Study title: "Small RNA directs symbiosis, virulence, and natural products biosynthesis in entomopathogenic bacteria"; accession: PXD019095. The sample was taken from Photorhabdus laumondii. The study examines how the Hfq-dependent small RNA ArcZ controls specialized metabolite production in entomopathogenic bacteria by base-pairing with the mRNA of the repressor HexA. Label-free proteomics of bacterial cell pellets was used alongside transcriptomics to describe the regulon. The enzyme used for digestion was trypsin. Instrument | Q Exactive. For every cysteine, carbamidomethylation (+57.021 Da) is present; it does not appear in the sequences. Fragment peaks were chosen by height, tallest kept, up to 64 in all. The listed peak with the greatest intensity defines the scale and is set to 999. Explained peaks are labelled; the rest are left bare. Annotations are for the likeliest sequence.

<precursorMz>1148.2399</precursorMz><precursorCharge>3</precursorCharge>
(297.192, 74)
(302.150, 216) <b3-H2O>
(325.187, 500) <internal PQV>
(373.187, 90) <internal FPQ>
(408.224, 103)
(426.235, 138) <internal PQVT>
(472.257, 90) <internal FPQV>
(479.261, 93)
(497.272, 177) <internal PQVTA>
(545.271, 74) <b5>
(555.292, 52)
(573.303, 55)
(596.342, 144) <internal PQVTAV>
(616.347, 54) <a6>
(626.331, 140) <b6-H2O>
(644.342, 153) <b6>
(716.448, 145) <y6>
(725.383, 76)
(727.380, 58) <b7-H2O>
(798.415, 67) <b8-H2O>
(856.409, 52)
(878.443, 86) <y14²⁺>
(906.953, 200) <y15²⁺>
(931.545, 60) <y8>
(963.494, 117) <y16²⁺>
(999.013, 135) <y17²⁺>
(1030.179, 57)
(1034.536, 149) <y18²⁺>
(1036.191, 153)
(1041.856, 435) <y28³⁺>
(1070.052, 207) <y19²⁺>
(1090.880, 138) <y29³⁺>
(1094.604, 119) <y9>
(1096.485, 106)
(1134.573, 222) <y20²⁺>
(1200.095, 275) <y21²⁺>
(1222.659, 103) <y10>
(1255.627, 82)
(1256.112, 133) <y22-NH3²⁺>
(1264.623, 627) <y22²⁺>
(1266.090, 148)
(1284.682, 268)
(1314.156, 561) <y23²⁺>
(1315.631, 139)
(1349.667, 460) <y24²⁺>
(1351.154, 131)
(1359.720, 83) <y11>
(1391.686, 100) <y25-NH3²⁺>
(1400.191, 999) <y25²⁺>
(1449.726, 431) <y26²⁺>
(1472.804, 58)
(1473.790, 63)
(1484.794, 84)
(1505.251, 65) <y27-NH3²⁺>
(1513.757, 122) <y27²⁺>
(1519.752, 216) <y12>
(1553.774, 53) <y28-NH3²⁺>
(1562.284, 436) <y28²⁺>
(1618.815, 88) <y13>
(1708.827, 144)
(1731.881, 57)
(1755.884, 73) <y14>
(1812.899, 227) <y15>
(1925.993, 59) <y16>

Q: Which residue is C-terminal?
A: R (arginine).

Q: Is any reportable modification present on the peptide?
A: No, none to report.

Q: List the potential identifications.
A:
#1 ATFPQVTAVEMEAAAIGHVCHQYNTPFVVVR, firm, 99%